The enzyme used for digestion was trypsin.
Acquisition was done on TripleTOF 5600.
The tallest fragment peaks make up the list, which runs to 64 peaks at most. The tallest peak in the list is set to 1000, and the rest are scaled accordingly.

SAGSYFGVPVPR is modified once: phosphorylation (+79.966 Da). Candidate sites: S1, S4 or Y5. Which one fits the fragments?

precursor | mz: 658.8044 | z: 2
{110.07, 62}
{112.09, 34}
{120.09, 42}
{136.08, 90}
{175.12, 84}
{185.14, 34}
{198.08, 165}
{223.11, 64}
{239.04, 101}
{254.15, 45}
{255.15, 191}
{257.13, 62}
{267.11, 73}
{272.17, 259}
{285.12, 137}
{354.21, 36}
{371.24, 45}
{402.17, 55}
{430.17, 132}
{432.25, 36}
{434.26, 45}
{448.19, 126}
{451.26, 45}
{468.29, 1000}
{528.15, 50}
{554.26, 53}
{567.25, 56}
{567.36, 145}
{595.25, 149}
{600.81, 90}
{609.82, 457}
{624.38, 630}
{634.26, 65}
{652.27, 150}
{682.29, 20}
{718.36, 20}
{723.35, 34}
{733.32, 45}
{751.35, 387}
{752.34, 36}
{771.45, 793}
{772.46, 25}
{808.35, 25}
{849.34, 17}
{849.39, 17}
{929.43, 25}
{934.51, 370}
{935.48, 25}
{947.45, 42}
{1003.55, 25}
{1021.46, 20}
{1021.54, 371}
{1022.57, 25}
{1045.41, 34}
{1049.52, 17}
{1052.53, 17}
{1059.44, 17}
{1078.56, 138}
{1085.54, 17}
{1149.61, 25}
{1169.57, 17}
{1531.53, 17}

Site assignment: S1 (S[Phospho]AGSYFGVPVPR). S1, not S4, is consistent with b2 at 239.04, y9 at 1021.54 and y10 at 1078.56. There is a fit between y8 at 934.51, y9 at 1021.54 and y10 at 1078.56 and S1, and none between y8 at 934.51, y9 at 1021.54 and y10 at 1078.56 and Y5.

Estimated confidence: 0.99
Fragment matches: immonium R-NH3 = 112.09 | immonium Y = 136.08 | y1 = 175.12 | b3-H3PO4 = 198.08 | b2 = 239.04 | y2-NH3 = 255.15 | y2 = 272.17 | b4-H3PO4 = 285.12 | y3-NH3 = 354.21 | y3 = 371.24 | b5-H3PO4 = 448.19 | y4-NH3 = 451.26 | y4 = 468.29 | b5-H2O = 528.15 | y5 = 567.36 | b6-H3PO4 = 595.25 | precursor-H3PO4++ = 609.82 | y6 = 624.38 | b7-H3PO4 = 652.27 | b8-H3PO4 = 751.35 | y7 = 771.45 | y8 = 934.51 | b10-H3PO4 = 947.45 | y9-H2O = 1003.55 | y9 = 1021.54 | y10 = 1078.56 | y11 = 1149.61